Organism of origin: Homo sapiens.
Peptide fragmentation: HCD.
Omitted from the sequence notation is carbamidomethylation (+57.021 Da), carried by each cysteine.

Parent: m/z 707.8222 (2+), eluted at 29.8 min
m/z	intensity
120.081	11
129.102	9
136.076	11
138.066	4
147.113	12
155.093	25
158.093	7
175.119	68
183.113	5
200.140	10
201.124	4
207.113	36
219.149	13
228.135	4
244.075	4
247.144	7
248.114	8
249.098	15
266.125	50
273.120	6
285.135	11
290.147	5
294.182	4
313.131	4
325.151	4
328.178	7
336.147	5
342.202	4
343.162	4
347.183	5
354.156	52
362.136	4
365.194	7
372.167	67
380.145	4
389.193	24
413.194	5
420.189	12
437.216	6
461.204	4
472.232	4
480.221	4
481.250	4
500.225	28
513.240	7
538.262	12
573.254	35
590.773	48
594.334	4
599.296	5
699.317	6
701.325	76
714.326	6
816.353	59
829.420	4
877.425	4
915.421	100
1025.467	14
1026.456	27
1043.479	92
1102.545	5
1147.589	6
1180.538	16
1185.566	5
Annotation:
| m/z | ion |
|---|---|
| 175.12 | y1 |
| 290.15 | y2 |
| 437.22 | y3 |
| 538.26 | y4 |
| 701.33 | y5 |
| 816.35 | y6 |
| 915.42 | y7 |
| 1043.48 | y8 |
| 1180.54 | y9 |
| 590.77 | y9++ |
| 372.17 | b3 |
| 500.23 | b4 |
| 599.30 | b5 |
| 714.33 | b6 |
| 158.09 | y1-NH3 |
| 273.12 | y2-NH3 |
| 420.19 | y3-NH3 |
| 1025.47 | y8-H2O |
| 1026.46 | y8-NH3 |
| 513.24 | y8-H2O++ |
| 354.16 | b3-H2O |
| 207.11 | a2 |
| 472.23 | a4 |
| 699.32 | precursor-NH3++ |
| 200.14 | int QV-CO |
| 228.14 | int QV |
| 266.13 | int HQ |
| 285.14 | int FH |
| 343.16 | int QVD |
| 362.14 | int DYT-H2O |
| 365.19 | int HQV |
| 380.15 | int DYT |
| 413.19 | int FHQ |
| 480.22 | int HQVD |
| 120.08 | immonium F |
| 136.08 | immonium Y |
Leading candidate: SFHQVDYTFDR
Confidence: 99%
Mods: none
Formula: C64H87N17O20
Mass error: -1.0 ppm
Bonds covered: 9 of 10
From protein: Tumor necrosis factor alpha-induced protein 8 (TNFAIP8, O95379)
Residues: 115-125
Species: Homo sapiens
Precursor neutral mass: 1413.630 Da